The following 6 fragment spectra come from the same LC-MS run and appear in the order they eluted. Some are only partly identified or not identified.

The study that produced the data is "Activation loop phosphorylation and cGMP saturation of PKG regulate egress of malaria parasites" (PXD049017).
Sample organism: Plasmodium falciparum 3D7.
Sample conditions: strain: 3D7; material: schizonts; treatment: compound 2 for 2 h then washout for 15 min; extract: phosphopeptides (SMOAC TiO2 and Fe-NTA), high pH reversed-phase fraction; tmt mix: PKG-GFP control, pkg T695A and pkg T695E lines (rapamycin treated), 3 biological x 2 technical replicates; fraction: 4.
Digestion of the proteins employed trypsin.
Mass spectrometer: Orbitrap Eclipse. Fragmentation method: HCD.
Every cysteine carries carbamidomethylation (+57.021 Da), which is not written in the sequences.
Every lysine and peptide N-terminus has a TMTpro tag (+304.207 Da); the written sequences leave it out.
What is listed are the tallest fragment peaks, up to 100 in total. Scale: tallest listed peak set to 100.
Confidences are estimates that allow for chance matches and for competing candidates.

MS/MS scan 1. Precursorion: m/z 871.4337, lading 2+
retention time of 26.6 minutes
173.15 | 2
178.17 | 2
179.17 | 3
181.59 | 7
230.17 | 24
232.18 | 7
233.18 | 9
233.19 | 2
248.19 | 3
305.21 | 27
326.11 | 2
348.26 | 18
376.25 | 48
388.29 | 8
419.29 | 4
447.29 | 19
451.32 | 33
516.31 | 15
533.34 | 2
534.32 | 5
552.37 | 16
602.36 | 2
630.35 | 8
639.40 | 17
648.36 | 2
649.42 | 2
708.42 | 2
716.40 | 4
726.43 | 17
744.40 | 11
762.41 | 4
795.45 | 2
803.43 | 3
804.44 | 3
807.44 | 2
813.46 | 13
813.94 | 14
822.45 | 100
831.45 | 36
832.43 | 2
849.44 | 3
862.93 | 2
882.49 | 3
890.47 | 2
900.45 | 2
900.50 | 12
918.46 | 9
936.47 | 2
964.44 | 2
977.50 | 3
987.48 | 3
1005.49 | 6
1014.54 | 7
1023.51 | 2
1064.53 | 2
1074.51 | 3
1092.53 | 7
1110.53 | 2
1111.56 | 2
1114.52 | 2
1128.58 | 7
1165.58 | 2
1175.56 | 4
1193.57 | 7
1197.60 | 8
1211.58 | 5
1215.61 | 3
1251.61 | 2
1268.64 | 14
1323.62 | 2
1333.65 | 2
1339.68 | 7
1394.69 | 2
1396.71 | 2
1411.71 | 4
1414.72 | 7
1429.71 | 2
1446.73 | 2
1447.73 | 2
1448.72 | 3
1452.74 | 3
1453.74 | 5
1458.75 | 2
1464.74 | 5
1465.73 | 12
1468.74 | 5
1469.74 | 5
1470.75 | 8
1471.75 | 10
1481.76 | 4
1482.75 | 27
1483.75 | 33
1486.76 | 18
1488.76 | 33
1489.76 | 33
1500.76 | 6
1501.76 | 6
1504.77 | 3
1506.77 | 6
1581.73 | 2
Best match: AAS(ph)NNSSSSTK, confident, 98%
Mods: phosphorylation on S3; Explained intensity: 49%; Measured neutral mass: 1740.853 Da
Peak labels: 451.32 y1 +K; 552.37 y2 +T; 639.40 y3 +S; 726.43 y4 +S; 813.46 y5 +S; 900.50 y6 +S; 1014.54 y7 +N; 1128.58 y8 +N; 376.25 b1 +A; 447.29 b2 +A; 708.42 y4-H2O; 795.45 y5-H2O; 882.49 y6-H2O; 1111.56 y8-NH3; 1197.60 y9-H3PO4; 1268.64 y10-H3PO4; 516.31 b3-H3PO4; 630.35 b4-H3PO4; 744.40 b5-H3PO4; 918.46 b7-H3PO4; 1005.49 b8-H3PO4; 1092.53 b9-H3PO4; 1193.57 b10-H3PO4; 348.26 a1; 419.29 a2; 822.45 prec-H3PO4++; 862.93 prec-NH3++; 305.21 whole tag

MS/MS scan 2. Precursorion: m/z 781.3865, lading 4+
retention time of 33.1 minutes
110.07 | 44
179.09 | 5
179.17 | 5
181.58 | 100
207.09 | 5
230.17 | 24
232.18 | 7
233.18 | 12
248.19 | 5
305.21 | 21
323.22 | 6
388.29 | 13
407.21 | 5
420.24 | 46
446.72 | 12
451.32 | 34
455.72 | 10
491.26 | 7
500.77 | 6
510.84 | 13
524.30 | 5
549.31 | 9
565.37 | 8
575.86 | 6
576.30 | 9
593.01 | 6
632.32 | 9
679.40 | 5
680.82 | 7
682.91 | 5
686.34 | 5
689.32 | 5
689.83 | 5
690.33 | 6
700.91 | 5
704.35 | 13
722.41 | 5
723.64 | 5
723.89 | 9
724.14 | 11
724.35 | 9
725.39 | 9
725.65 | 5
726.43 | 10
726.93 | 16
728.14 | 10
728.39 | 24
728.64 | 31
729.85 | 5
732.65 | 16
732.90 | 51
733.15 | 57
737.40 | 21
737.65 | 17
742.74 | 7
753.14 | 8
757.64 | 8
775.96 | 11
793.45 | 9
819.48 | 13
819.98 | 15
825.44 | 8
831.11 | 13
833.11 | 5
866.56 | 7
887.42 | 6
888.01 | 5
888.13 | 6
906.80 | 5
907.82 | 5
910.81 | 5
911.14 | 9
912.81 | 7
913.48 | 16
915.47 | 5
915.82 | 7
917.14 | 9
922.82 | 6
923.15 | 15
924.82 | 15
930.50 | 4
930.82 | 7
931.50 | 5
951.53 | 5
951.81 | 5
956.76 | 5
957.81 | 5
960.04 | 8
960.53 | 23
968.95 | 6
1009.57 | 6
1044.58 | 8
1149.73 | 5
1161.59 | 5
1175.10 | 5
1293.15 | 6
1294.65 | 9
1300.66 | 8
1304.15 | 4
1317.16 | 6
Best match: NSSQHS(ph)VGS(ph)HSVSSQEHKK, doubtful, 25% / NS(ph)S(ph)QHSVGSHSVSSQEHKK, doubtful, 25% / NSS(ph)QHS(ph)VGSHSVSSQEHKK, doubtful, 20% / NS(ph)SQHS(ph)VGSHSVSSQEHKK, doubtful, 15%
Localization is not certain.
Measured neutral mass: 3121.517 Da
Peak labels (first sequence): 451.32 y1 +K; 510.84 y3++ +HK; 1149.73 y4 +E; 682.91 y6++ +SQ; 726.43 y7++ +S; 775.96 y8++ +V; 819.48 y9++ +S; 888.01 y10++ +H; 576.30 b3-NH3; 704.35 b4-NH3; 110.07 imm. H; 305.21 whole tag; 726.93 y7++ isotope; 819.98 y9++ isotope

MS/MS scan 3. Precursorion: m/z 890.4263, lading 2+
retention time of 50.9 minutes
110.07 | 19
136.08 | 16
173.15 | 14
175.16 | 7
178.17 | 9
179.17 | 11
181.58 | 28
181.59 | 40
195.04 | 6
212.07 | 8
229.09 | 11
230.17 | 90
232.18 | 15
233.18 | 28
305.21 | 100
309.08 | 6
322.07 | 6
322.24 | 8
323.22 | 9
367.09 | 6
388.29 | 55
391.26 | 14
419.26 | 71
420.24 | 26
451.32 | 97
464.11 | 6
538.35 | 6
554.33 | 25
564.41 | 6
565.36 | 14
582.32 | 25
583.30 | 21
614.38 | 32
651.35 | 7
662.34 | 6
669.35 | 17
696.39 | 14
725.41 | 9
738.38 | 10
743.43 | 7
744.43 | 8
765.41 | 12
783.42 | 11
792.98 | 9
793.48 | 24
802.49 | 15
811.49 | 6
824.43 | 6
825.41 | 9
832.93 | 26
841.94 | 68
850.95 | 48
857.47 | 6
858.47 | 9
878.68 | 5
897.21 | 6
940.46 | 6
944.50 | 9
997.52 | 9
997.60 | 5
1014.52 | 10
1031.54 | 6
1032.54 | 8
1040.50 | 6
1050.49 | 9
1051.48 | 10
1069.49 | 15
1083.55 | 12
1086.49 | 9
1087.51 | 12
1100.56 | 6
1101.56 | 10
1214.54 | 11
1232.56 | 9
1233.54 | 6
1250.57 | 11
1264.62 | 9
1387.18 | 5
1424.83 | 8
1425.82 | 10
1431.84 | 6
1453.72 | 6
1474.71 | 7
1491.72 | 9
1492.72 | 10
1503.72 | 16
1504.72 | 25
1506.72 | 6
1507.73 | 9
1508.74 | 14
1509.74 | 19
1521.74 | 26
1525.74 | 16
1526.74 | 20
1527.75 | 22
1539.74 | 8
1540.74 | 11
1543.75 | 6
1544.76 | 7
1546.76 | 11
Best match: NYSS(ph)SNEYK, leaning, 70% / NYS(ph)SSNEYK, doubtful, 25%
Localization is not certain.
Measured neutral mass: 1778.838 Da
Peak labels (first sequence): 451.32 y1 +K; 614.38 y2 +Y; 743.43 y3 +E; 857.47 y4 +N; 944.50 y5 +S; 419.26 b1 +N; 582.32 b2 +Y; 669.35 b3 +S; 725.41 y3-H2O; 1100.56 y7-H3PO4; 651.35 b3-H2O; 738.38 b4-H3PO4; 825.41 b5-H3PO4; 391.26 a1; 554.33 a2; 136.08 imm. Y; 305.21 whole tag

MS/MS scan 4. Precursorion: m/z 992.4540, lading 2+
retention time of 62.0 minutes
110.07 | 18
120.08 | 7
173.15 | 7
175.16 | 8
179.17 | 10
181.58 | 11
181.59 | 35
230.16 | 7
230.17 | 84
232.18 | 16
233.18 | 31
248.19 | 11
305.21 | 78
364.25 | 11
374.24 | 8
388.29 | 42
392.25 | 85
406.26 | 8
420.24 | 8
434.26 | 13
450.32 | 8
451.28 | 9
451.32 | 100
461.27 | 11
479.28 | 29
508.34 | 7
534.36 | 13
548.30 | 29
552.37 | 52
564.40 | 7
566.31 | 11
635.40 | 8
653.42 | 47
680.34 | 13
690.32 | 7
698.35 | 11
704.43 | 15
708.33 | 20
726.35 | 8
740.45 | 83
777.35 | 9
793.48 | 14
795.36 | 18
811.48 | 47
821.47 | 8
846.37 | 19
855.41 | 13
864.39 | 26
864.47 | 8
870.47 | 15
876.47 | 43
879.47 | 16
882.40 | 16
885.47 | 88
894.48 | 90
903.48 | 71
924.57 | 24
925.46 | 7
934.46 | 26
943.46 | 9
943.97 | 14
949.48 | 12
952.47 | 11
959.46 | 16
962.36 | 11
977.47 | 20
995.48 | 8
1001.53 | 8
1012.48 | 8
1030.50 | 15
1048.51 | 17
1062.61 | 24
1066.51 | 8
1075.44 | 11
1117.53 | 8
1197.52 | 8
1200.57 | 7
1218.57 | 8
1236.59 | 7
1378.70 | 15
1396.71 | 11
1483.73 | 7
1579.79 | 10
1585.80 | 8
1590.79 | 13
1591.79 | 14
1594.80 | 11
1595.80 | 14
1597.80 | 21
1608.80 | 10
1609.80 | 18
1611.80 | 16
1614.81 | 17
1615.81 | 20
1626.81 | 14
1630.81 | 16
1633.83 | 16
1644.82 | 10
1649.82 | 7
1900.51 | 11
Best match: SSSCS(ph)S(ph)LASTTK, confident, 98%
Mods: phosphorylation on S5 and phosphorylation on S6; Explained intensity: 37%; Measured neutral mass: 1982.893 Da
Peak labels: 451.32 y1 +K; 552.37 y2 +T; 653.42 y3 +T; 740.45 y4 +S; 811.48 y5 +A; 924.57 y6 +L; 392.25 b1 +S; 479.28 b2 +S; 566.31 b3 +S; 726.35 b4 +C; 534.36 y2-H2O; 635.40 y3-H2O; 793.48 y5-H2O; 461.27 b2-H2O; 548.30 b3-H2O; 708.33 b4-H2O; 795.36 b5-H3PO4; 962.36 b6-H3PO4; 1075.44 b7-H3PO4; 364.25 a1; 451.28 a2; 698.35 a4; 943.46 prec-H3PO4++; 305.21 whole tag; 943.97 prec-H3PO4++ isotope

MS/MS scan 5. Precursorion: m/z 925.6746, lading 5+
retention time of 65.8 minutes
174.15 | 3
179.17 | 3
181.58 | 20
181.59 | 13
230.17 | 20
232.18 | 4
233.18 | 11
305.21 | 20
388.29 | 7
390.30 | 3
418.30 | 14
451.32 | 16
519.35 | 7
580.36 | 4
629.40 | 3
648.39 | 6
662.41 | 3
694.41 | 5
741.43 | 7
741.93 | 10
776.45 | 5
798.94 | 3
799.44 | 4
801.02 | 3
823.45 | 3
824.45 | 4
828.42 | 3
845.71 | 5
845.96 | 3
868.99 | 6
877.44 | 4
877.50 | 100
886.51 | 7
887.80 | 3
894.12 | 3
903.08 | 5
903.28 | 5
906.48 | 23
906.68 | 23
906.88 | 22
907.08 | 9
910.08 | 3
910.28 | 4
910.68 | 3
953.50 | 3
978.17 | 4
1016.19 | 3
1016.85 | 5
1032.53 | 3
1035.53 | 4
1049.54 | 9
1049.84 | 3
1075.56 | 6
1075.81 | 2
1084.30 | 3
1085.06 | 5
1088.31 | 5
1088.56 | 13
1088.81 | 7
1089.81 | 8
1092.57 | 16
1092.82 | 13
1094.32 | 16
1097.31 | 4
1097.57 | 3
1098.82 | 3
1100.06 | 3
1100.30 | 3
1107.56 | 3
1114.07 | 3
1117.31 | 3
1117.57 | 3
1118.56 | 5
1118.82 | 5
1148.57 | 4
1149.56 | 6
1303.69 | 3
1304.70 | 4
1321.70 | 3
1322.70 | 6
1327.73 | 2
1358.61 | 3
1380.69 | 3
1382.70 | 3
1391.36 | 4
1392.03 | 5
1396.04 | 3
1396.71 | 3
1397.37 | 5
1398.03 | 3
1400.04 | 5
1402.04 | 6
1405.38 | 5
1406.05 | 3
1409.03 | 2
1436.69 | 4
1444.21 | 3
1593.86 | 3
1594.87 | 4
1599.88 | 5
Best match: LTEQEENGTKES(ph)SEETKDDKPEENEK, doubtful, 20% / LTEQEENGTKESS(ph)EETKDDKPEENEK, doubtful, 20% / LTEQEKNGTKES(ph)SEETEDDKPEENEK, doubtful, 20% / LTEQEENGT(ph)KESSEETKDDKPEENEK, doubtful, 15%
Measured neutral mass: 4623.337 Da
Peak labels (first sequence): 451.32 y1 +K; 580.36 y2 +E; 694.41 y3 +N; 823.45 y4 +E; 1049.54 y6 +PE; 741.43 y7++ +K; 798.94 y8++ +D; 418.30 b1 +L; 519.35 b2 +T; 648.39 b3 +E; 776.45 b4 +Q; 1148.57 b7 +EEN; 390.30 a1; 305.21 whole tag; 741.93 y7++ isotope; 799.44 y8++ isotope

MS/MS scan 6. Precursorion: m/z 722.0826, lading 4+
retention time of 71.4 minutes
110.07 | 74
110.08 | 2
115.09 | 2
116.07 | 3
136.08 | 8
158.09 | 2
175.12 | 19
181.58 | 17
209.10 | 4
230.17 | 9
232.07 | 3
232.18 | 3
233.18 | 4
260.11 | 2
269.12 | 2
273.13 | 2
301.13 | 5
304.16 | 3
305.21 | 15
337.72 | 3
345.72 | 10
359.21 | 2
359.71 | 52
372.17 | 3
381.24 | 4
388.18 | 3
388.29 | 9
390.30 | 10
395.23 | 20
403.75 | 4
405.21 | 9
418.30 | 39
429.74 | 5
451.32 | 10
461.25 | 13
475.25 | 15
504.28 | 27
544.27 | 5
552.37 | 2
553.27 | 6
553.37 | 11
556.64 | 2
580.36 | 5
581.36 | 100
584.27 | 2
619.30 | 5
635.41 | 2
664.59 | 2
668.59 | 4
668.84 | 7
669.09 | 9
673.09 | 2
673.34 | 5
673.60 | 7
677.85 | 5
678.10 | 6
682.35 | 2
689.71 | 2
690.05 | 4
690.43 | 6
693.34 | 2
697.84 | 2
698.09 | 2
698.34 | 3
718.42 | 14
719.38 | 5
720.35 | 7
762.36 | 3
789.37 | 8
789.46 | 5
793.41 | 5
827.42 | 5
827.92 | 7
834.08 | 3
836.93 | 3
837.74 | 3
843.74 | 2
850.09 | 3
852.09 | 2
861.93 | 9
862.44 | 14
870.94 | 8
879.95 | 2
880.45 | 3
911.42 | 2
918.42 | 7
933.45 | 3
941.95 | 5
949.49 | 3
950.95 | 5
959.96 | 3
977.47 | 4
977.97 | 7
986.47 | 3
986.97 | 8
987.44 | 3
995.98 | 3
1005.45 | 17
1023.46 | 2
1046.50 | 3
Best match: LYHACSS(ph)FKSES(ph)TDVTER, tentative, 45% / LYHACS(ph)SFKSES(ph)TDVTER, tentative, 45%
Localization is not certain.
Measured neutral mass: 2884.301 Da
Peak labels (first sequence): 175.12 y1 +R; 304.16 y2 +E; 405.21 y3 +T; 504.28 y4 +V; 619.30 y5 +D; 720.35 y6 +T; 418.30 b1 +L; 581.36 b2 +Y; 718.42 b3 +H; 359.71 b3++; 789.46 b4 +A; 395.23 b4++; 949.49 b5 +C; 475.25 b5++; 158.09 y1-NH3; 388.18 y3-NH3; 789.37 y7-H3PO4; 918.42 y8-H3PO4; 1005.45 y9-H3PO4; 719.38 y10-H3PO4++; 553.27 b7-H3PO4++; 390.30 a1; 553.37 a2; 690.43 a3; 209.10 internal HA; 232.07 internal AC; 273.13 internal YH-CO; 301.13 internal YH; 372.17 internal YHA; 110.07 imm. H; 136.08 imm. Y; 305.21 whole tag